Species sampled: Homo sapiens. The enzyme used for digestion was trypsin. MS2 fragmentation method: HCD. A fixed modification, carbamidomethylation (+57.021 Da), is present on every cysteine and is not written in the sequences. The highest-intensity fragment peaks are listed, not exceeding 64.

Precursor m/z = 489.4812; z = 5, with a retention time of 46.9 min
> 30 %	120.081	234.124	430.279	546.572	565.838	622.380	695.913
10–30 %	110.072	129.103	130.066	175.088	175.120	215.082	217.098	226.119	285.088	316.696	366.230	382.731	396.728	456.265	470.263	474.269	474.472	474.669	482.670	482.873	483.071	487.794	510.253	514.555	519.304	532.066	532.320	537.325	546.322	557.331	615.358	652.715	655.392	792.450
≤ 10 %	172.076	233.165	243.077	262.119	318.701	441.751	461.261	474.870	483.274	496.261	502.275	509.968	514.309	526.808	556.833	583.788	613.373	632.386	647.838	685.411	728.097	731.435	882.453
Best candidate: NFGAVLRSAHFLGVDKVITSRR, probability 99%
Modifications: none
Precursor mass error: +3.6 ppm
Intensity explained: 53%
Order taken from the database: N1-F2, G3-A4, V5-A9, T19-R21
Fragment ions: 110.072 (imm. H), 120.081 (imm. F), 175.120 (y1), 234.124 (a2), 262.119 (b2), 316.696 (y5 2+), 366.230 (y6 2+), 430.279 (y7 2+), 487.794 (y8 2+), 502.275 (y4-NH3), 509.968 (y13 3+), 519.304 (y4), 537.325 (y9 2+), 556.833 (y10-H2O 2+), 557.331 (y10-NH3 2+), 565.838 (y10 2+), 613.373 (y11-H2O 2+), 615.358 (y5-NH3), 622.380 (y11 2+), 632.386 (y5), 685.411 (y18 3+), 695.913 (y12 2+), 728.097 (y20 3+)